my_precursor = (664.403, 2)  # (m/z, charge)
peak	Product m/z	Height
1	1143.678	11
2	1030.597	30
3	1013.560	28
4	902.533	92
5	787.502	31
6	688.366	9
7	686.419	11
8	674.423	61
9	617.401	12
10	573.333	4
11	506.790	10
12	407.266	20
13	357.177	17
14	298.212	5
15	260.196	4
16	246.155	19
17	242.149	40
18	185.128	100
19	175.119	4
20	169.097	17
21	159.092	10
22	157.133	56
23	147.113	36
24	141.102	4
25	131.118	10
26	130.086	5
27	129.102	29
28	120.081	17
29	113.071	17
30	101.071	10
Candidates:
1) LALQDLGPIFIK, probability 0.99
Molecular formula: C64H106N14O16
Backbone bonds with an ion: 9 of 11
Protein's organism: Pseudomonas putida
Observed mass: 1326.791 Da
Order not fixed by the main ion series: L1-A2, P8-I9
Peaks accounted for:
mz,ion
101.071,imm Q
120.081,imm F
129.102,y(1)-H2O
130.086,y(1)-NH3
147.113,y(1)
157.133,a(2)
185.128,b(2)
242.149,int LQ
260.196,y(2)
298.212,b(3)
357.177,int LQD
407.266,y(3)
506.790,y(9)-H2O(2+)
617.401,y(5)
674.423,y(6)
787.502,y(7)
902.533,y(8)
1013.560,y(9)-NH3
1030.597,y(9)
1143.678,y(10)

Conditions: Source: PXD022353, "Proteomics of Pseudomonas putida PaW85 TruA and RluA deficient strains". Sampled organism(s): Pseudomonas putida KT2440. Sample conditions: strain: PaW85 (KT2440 isogenic); material: whole cells; genotype: rluA deletion; medium: M9 glucose + casamino acids; time: mid-log phase. Protease: trypsin. The measurements were made on LTQ Orbitrap XL.